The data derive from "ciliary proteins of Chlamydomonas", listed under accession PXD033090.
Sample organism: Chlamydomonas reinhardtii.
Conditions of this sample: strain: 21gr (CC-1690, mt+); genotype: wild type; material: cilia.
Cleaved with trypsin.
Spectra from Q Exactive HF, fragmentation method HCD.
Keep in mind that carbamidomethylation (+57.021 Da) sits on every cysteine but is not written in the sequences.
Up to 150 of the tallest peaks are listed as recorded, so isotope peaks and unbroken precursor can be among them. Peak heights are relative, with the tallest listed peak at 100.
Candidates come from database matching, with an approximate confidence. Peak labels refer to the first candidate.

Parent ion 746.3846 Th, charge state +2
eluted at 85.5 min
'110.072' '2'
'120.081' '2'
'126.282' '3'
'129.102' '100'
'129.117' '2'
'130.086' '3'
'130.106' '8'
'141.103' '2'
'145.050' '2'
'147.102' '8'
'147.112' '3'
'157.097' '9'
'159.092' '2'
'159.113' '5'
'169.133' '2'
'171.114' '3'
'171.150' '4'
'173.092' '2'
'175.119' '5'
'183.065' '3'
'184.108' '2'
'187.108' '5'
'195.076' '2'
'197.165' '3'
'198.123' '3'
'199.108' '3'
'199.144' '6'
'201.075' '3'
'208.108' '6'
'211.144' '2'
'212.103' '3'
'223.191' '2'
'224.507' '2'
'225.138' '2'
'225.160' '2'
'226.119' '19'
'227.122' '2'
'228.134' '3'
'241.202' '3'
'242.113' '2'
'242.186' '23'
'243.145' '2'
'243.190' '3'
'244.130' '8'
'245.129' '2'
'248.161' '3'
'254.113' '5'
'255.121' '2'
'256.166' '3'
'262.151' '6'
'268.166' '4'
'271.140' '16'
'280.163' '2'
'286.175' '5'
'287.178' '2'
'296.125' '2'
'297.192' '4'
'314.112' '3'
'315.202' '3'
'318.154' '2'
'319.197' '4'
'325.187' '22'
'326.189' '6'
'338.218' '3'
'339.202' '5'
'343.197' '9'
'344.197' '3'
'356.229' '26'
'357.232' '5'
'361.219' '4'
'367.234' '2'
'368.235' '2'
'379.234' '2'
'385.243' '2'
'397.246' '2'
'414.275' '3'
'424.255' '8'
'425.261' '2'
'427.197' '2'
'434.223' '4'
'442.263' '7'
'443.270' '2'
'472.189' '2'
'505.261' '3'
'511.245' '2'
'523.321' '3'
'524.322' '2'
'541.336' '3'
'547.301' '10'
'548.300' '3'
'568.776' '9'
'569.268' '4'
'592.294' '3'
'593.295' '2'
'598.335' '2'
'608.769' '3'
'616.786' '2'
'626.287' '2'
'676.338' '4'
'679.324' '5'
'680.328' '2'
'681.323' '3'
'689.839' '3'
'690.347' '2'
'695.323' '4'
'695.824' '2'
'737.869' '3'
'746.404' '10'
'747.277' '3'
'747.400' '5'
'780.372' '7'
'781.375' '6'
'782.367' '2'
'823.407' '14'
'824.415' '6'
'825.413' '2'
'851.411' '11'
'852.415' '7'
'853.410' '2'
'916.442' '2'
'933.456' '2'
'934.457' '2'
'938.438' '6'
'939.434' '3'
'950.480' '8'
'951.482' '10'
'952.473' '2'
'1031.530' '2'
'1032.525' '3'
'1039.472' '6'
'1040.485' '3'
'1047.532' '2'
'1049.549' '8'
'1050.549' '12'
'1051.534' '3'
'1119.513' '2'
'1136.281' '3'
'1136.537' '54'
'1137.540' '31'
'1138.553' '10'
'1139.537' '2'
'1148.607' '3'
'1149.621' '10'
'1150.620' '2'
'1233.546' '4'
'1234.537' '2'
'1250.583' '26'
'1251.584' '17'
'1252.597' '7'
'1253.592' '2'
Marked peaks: immonium F (120.081) | immonium W (159.092) | y1 (175.119) | b2-17 (225.160) | b2 (242.186) | b2 13C (243.190) | y2 (262.151) | b3-18 (338.218) | b3-17 (339.202) | b3 (356.229) | b3 13C (357.232) | y3 (361.219) | y8-18^2 (511.245) | y4 (547.301) | y4 13C (548.300) | y9^2 (568.776) | y10-18^2 (616.786) | y5 (676.338) | y11-17^2 (681.323) | y11^2 (689.839) | y11^2 13C (690.347) | p-17^2 (737.869) | y6 (823.407) | y6 13C (824.415) | y6 13C2 (825.413) | y7 (938.438) | y7 13C (939.434) | y8 (1039.472) | y9-17 (1119.513) | y9 (1136.537) | y9 13C (1137.540) | y9 13C2 (1138.553) | y10-17 (1233.546) | y10 (1250.583) | y10 13C (1251.584) | y10 13C2 (1252.597) | y10 13C3 (1253.592)
Peptide matches:
- IKNPTDFEWVSR | 0.99
Formula: C68H102N18O20
Monoisotopic mass: 1490.7518 Da
Precursor mass error: +1.9 ppm
Intensity explained: 36%
From protein: Uncharacterized protein (CHLRE_09g392282v5, A0A2K3DE97)
Location: 1415-1426
Protein's organism: Chlamydomonas reinhardtii
Measured neutral mass: 1490.755 Da
Order not shown by the fragments: none
Probably co-isolated: GVSVVVVATSSADATK/2 at m/z 745.91, with y1 (147.112) | b2 (157.097) | b3 (244.130) | y2 (248.161) | y3 (319.197) | b4 (343.197) | y4 (434.223) | b5 (442.263) | y5 (505.261) | b6 (541.336) | y6 (592.294) | y7 (679.324) | y8 (780.372) | y9 (851.411) | y10 (950.480) | y11 (1049.549)